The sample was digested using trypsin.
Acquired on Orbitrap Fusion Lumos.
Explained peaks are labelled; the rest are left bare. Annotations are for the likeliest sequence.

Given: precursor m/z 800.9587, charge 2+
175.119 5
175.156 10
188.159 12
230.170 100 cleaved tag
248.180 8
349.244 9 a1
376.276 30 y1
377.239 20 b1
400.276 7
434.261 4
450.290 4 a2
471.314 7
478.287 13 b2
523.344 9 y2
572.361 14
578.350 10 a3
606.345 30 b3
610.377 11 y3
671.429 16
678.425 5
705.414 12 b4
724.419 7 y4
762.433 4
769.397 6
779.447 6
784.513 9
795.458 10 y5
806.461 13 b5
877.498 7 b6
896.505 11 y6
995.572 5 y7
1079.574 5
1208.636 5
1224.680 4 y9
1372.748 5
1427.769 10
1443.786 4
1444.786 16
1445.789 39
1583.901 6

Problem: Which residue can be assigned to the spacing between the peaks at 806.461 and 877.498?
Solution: Here the gap is 71.037, a match for alanine (A) with its residue mass of 71.037.

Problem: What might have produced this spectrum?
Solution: (tmt)-FTQVTANSFK(tmt)
Probability: 99%